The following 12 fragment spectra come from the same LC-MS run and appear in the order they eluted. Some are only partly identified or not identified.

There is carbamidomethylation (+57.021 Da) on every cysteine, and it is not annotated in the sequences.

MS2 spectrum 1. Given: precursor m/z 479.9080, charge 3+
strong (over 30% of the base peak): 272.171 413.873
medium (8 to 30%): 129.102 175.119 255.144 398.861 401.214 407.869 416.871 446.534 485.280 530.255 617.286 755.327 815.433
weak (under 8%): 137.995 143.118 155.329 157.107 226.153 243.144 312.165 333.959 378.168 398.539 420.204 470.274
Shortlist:
1. KPTSAKPSSTT[Phospho]PR, low, 50%
2. KPTSAKPS[Phospho]STTPR, very low, 15%
3. KPTSAKPSS[Phospho]TTPR, very low, 15%
4. KPTSAKPSST[Phospho]TPR, very low, 5%
Species: Homo sapiens
Observed mass: 1436.702 Da
Peak identities, assuming the first:
y1-H2O: 157.11
y1: 175.12
b2: 226.15
b5²⁺: 243.14
y2-NH3: 255.14
y2: 272.17
b5: 485.28

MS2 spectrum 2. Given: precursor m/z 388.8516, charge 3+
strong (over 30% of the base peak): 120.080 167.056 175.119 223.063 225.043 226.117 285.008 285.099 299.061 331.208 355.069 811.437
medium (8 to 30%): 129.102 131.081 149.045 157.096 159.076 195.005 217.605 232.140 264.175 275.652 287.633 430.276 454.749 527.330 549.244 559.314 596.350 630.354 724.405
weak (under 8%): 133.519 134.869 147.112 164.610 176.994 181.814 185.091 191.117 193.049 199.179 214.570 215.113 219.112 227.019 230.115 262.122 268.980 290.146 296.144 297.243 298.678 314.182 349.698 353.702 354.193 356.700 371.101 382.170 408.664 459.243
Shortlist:
1. GTPSQS[Phospho]PVVGR, very high, 99%
Matched intensity: 30%
Species: Homo sapiens
Observed mass: 1163.533 Da
Order not shown by the fragments: G1-T2, P3-S6
Peak identities:
a2: 131.08
b2: 159.08
y1: 175.12
y2-NH3: 215.11
y2: 232.14
y6-H3PO4²⁺: 298.68
y3-NH3: 314.18
y3: 331.21
y4: 430.28
y9-H3PO4²⁺: 454.75
y5: 527.33
y6-H3PO4: 596.35
y7-H3PO4: 724.41
y8-H3PO4: 811.44

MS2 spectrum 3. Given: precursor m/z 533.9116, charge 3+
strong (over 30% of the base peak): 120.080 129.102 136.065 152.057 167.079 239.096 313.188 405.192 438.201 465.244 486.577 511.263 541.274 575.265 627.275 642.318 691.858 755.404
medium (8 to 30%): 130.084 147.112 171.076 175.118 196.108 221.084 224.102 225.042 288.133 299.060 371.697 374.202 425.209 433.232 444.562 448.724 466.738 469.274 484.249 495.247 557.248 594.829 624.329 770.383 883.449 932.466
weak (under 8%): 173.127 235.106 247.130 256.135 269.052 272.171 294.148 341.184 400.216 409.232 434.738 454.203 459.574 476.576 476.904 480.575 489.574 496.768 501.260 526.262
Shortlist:
1. TS[Phospho]PSKSPFLHSGM[Oxidation]K, moderate, 75%
2. T[Phospho]SPSKSPFLHSGM[Oxidation]K, very low, 5%
3. TSPSKS[Phospho]PFLHSGM[Oxidation]K, very low, 5%
Species: Homo sapiens
Observed mass: 1598.713 Da
Peak identities, assuming the first:
imm(F): 120.08
y1-H2O: 129.10
y1-NH3: 130.08
y1: 147.11
b2-H3PO4: 171.08
y5-CH4SO²⁺: 256.14
b2: 269.05
y5²⁺: 288.13
y2: 294.15
internal PSK: 313.19
y4-CH4SO: 374.20
internal PSKS: 400.22
y8-CH4SO²⁺: 434.74
y4: 438.20
y12³⁺: 444.56
y8²⁺: 466.74
precursor-H3PO4³⁺: 501.26
y5-CH4SO: 511.26
y5-H2O: 557.25
y5: 575.27
y8: 932.47

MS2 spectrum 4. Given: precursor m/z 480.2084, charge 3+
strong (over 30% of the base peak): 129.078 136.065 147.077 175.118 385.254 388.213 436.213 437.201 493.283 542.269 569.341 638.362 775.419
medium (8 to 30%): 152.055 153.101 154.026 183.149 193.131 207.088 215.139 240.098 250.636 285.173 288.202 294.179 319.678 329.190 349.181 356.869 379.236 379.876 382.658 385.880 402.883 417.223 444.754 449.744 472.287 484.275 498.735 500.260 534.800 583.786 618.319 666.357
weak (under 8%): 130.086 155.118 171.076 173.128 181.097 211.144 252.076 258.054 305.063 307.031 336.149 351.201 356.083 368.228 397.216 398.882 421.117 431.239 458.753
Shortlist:
1. SST[Phospho]PLHS[Phospho]PSPIR, high, 90%
2. S[Phospho]STPLHS[Phospho]PSPIR, very low, 5%
Matched intensity: 55%
Species: Homo sapiens
Observed mass: 1437.603 Da
Order not shown by the fragments: S1-T3, P4-L5, H6-S7
Peak identities, assuming the first:
a2: 147.08
y1: 175.12
internal PL-CO: 183.15
y3²⁺: 193.13
internal PL: 211.14
y5²⁺: 285.17
y2: 288.20
internal HS[Phospho]: 305.06
b3: 356.08
y3-NH3: 368.23
y3: 385.25
y7-H3PO4²⁺: 388.21
y7²⁺: 437.20
y8-H3PO4²⁺: 444.75
y4: 472.29
y9-H3PO4²⁺: 493.28
y9²⁺: 542.27
y5: 569.34
y10-H3PO4²⁺: 583.79
y6-H3PO4: 638.36
y7-H3PO4: 775.42

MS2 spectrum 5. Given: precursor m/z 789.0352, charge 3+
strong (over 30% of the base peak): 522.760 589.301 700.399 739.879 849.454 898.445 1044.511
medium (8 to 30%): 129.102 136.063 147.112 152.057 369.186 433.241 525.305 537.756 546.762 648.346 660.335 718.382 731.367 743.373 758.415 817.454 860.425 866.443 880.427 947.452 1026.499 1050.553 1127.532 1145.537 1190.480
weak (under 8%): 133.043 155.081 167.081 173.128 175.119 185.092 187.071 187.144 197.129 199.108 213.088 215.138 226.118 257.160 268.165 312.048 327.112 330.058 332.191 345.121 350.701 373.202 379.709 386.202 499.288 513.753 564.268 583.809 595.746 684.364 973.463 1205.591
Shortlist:
1. VSMVHGSSLET[Phospho]LPSCPAVTGQK, low, 45%
2. VSMVHGS[Phospho]SLETLPSCPAVTGQK, very low, 15%
3. VSMVHGSS[Phospho]LETLPSCPAVTGQK, very low, 15%
4. VS[Phospho]MVHGSSLETLPSCPAVTGQK, very low, 10%
Species: Homo sapiens
Observed mass: 2364.084 Da
Peak identities, assuming the first:
y1-H2O: 129.10
imm(C(cam)): 133.04
y1: 147.11
y2-H2O: 257.16
internal PAV: 268.17
internal PSC-H2O: 327.11
y3: 332.19
internal PSC: 345.12
y7²⁺: 350.70
internal VTGQ: 386.20
y4: 433.24
y10-H2O²⁺: 513.75
y10²⁺: 522.76
b11-H2O²⁺: 595.75
y7: 700.40
y8: 860.43
b9-H2O: 880.43
b9: 898.45
y9: 947.45
y10-H2O: 1026.50
y10: 1044.51
b11-H2O: 1190.48

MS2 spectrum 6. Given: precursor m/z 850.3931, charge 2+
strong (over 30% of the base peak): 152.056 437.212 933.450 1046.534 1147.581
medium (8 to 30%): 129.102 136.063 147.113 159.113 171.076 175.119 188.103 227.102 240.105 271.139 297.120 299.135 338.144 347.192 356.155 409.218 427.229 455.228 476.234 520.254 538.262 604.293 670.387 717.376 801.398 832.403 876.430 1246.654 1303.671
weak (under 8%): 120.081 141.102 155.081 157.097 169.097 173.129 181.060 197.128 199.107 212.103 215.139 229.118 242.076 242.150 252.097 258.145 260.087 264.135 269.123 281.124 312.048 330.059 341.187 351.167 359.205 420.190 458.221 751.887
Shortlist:
1. S[Phospho]TQGVTLTDLQEAEK, low, 55%
2. ST[Phospho]QGVTLTDLQEAEK, low, 45%
Species: Homo sapiens
Observed mass: 1698.772 Da
Peak identities, assuming the first:
y1-H2O: 129.10
y1: 147.11
internal GV: 157.10
b2-H3PO4: 171.08
internal TL-H2O: 197.13
internal TL: 215.14
internal DL: 229.12
internal LQ: 242.15
y2-H2O: 258.15
b3-H3PO4: 299.14
y3: 347.19
b4-H3PO4: 356.16
b5-H3PO4: 455.23
y4-H2O: 458.22
y4: 476.23
y5: 604.29
y6: 717.38
precursor-H3PO4²⁺: 801.40
y7: 832.40
y8: 933.45
y9: 1046.53
y10: 1147.58
y11: 1246.65
y12: 1303.67

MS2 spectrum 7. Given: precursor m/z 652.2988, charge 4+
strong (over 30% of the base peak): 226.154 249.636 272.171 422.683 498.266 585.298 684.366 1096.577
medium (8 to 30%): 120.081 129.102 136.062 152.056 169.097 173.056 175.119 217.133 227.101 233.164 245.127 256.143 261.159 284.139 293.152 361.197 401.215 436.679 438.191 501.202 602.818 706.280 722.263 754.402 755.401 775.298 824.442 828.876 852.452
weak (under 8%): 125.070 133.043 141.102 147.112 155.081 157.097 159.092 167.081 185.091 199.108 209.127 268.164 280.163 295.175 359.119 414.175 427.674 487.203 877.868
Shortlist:
1. KPS[Phospho]PSES[Phospho]PEPWKPFPAVSPEPR, high, 90%
2. KPSPS[Phospho]ES[Phospho]PEPWKPFPAVSPEPR, very low, 5%
Matched intensity: 77%
Species: Homo sapiens
Observed mass: 2605.166 Da
Order not shown by the fragments: K1-P2, S3-E6, S7-E9, P10-K12, P13-F14
Peak identities, assuming the first:
imm(F): 120.08
internal PA-CO: 141.10
internal PS-CO: 157.10
imm(W): 159.09
internal PS-H2O: 167.08
internal PA: 169.10
y1: 175.12
internal PS: 185.09
internal PE-CO: 199.11
b2-NH3: 209.13
internal PF-CO: 217.13
b2: 226.15
internal PE: 227.10
internal PF: 245.13
y4²⁺: 249.64
internal PW-CO: 256.14
internal PAV: 268.16
y2: 272.17
internal PW: 284.14
y5²⁺: 293.15
b3-H3PO4: 295.18
y3: 401.22
b8-H3PO4²⁺: 436.68
y4: 498.27
b9-H3PO4²⁺: 501.20
y5: 585.30
y6: 684.37
b6: 706.28
y13²⁺: 754.40
y7: 755.40
b7-H3PO4: 775.30
b14-H3PO4²⁺: 828.88
y8: 852.45
b14²⁺: 877.87
y10: 1096.58

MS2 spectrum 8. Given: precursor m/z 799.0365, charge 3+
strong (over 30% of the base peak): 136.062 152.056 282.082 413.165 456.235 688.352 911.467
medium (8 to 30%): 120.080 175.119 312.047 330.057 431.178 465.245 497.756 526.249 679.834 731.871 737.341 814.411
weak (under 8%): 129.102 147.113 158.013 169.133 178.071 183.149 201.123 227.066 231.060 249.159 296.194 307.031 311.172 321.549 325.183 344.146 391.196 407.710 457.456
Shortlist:
1. DDLSLYGASPGLGGT[Phospho]PPSQNNVR, high, 90%
Matched intensity: 50%
Species: Homo sapiens
Observed mass: 2394.088 Da
Order not shown by the fragments: L5-S9, P10-T15, P17-V22
Peak identities:
y1: 175.12
internal LS: 201.12
b2: 231.06
internal PGLG: 325.18
b3: 344.15
y7²⁺: 407.71
b4-H2O: 413.17
b4: 431.18
y8²⁺: 456.24
y9-H3PO4²⁺: 497.76
b5-H2O: 526.25
y14-H3PO4²⁺: 688.35
y15-H3PO4²⁺: 731.87
y14²⁺: 737.34
y7: 814.41
y8: 911.47

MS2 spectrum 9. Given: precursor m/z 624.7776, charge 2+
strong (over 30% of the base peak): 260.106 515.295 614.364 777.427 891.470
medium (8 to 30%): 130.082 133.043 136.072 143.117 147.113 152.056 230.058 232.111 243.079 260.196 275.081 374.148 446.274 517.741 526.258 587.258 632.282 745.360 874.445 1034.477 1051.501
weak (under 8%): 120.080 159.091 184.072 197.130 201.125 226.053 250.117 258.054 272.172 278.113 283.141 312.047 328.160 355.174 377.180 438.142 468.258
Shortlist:
1. VCNYVS[Phospho]WIK, very high, 99%
Matched intensity: 68%
Species: Bos taurus
Observed mass: 1247.541 Da
Order not shown by the fragments: V1-C2, Y4-S6
Peak identities:
imm(C(cam)): 133.04
y1: 147.11
imm(W): 159.09
a2: 232.11
internal NY-CO: 250.12
b2: 260.11
y2: 260.20
internal CN: 275.08
internal NY: 278.11
b3: 374.15
internal NYV: 377.18
internal CNY: 438.14
y3: 446.27
y4-H3PO4: 515.30
y8-H3PO4²⁺: 526.26
y5-H3PO4: 614.36
y6-H3PO4: 777.43
y7-H3PO4: 891.47
y8-H3PO4: 1051.50

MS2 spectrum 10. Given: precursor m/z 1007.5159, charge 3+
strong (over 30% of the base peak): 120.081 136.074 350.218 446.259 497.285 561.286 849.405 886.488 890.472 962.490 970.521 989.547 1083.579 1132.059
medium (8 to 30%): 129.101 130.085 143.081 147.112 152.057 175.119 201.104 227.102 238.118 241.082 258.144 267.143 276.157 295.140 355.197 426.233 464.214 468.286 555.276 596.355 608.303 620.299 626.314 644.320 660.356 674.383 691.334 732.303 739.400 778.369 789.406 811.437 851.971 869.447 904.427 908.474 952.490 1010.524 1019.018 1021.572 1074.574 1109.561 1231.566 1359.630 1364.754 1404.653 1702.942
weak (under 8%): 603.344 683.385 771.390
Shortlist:
1. AAESLTAIPEPAS[Phospho]PQLLETPIHASQIQK, high, 90%
Matched intensity: 37%
Species: Homo sapiens
Observed mass: 3019.526 Da
Order not shown by the fragments: E3-A7, I8-S13, P14-L16, L17-T19, P20-I21, S24-Q27
Peak identities:
y1-H2O: 129.10
y1-NH3: 130.09
b2: 143.08
y1: 147.11
y2-NH3: 258.14
b6-H2O: 555.28
y5: 603.34
b7-H2O: 626.31
b7: 644.32
y6: 674.38
b8-H2O: 739.40
y7: 811.44
y15²⁺: 851.97
y16-H3PO4²⁺: 886.49
y17-NH3²⁺: 962.49
y18-H3PO4²⁺: 970.52
y18-H2O²⁺: 1010.52
y9: 1021.57
y20-H3PO4²⁺: 1083.58
y12: 1364.75
y15: 1702.94

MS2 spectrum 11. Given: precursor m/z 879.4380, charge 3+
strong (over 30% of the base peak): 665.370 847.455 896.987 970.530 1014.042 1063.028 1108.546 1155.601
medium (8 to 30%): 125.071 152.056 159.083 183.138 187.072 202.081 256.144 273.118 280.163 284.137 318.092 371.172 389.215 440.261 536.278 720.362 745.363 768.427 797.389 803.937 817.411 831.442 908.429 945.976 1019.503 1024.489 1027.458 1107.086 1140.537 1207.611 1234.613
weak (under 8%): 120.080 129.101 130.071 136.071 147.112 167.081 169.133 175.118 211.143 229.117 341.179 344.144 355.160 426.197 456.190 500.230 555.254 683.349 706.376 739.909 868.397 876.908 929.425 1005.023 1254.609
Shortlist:
1. IDPWSFVSAGPRPSPLPS[Phospho]PQPAPR, very high, 98%
Matched intensity: 60%
Species: Homo sapiens
Observed mass: 2635.292 Da
Order not shown by the fragments: I1-D2, P3-W4, V7-A9, G10-L16, P17-S18, P19-Q20, P21-P23
Peak identities:
imm(F): 120.08
y1: 175.12
internal PL: 211.14
b2: 229.12
internal PW-CO: 256.14
internal PW: 284.14
internal PWS: 371.17
y4: 440.26
y6: 665.37
y14-H3PO4²⁺: 739.91
y15-H3PO4²⁺: 768.43
y16-H3PO4²⁺: 803.94
y15²⁺: 817.41
y8-H3PO4: 831.44
y17-H3PO4²⁺: 847.46
y18-H3PO4²⁺: 896.99
y8: 929.43
y18²⁺: 945.98
y19-H3PO4²⁺: 970.53
y20-H3PO4²⁺: 1014.04
y19²⁺: 1019.50
y9-H2O: 1024.49
y20²⁺: 1063.03
y21-H3PO4²⁺: 1107.09
y22-H3PO4²⁺: 1155.60

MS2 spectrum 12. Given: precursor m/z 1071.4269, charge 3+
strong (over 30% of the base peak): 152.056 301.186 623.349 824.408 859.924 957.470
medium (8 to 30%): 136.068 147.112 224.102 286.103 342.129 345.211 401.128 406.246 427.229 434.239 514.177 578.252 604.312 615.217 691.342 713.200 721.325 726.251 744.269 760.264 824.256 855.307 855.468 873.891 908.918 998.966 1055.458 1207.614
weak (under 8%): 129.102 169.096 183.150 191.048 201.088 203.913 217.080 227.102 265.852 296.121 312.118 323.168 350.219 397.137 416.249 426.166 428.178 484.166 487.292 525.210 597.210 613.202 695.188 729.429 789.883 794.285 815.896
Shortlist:
1. [Acetyl]-ASES[Phospho]DTEEFYDAPEDVHLGGGYPVGS[Phospho]PGK, moderate, 70%
2. [Acetyl]-AS[Phospho]ESDTEEFYDAPEDVHLGGGYPVGS[Phospho]PGK, very low, 10%
3. [Acetyl]-ASESDT[Phospho]EEFYDAPEDVHLGGGYPVGS[Phospho]PGK, very low, 10%
Species: Homo sapiens
Observed mass: 3211.259 Da
Peak identities, assuming the first:
y1-H2O: 129.10
y1: 147.11
internal AP: 169.10
b2: 201.09
internal SE: 217.08
internal PE: 227.10
y3: 301.19
b3-H2O: 312.12
internal PED: 342.13
internal VHL: 350.22
internal FYD: 426.17
y5-H3PO4: 427.23
b5-H3PO4: 514.18
y5: 525.21
internal PEDVH: 578.25
y13-H3PO4²⁺: 604.31
b6-H3PO4: 615.22
y7-H3PO4: 623.35
internal PEDVHL: 691.34
b6-H2O: 695.19
b6: 713.20
y7: 721.33
b7-H3PO4: 744.27
y17-H3PO4²⁺: 824.41
y18-H3PO4²⁺: 859.92
y18²⁺: 908.92
y11-H3PO4: 957.47
y20-H3PO4²⁺: 998.97
y11: 1055.46
y13-H3PO4: 1207.61

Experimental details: Organism of origin: Homo sapiens. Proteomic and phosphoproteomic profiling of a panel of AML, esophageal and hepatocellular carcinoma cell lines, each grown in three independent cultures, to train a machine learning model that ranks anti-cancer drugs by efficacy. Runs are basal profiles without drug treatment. Proteolysis: trypsin. Recorded on Q Exactive Plus.